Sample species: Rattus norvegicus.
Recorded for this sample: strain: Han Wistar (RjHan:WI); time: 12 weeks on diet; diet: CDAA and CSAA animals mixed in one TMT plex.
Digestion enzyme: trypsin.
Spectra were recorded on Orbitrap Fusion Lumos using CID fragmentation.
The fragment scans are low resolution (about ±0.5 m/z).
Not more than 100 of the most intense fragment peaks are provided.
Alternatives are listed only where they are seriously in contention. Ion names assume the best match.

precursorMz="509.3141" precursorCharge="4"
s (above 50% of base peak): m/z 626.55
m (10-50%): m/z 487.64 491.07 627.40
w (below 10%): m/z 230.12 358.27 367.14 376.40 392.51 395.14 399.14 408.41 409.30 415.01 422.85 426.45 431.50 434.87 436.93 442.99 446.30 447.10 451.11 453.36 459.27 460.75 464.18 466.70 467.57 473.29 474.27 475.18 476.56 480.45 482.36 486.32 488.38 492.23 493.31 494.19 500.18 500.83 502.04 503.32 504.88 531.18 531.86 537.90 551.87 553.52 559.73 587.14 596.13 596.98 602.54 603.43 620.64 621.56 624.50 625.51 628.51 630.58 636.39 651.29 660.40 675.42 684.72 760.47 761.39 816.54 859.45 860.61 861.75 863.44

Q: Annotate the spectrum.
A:
376.40	y1+ +K(+229.16)
861.75	y3+ +QK(+229.16)
596.13	y6++ +EEA
660.40	y7++ +E
559.73	y8+++ +K(+229.16)
487.64	b4++
551.87	b5++ +E

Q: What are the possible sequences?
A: (+229.16)-QK(+229.16)EEEAQK(+229.16)K(+229.16)
Match confidence: 0.99

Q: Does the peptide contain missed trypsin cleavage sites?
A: Uncut after K2 and K8; total 2.

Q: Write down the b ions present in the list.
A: b4 and b5.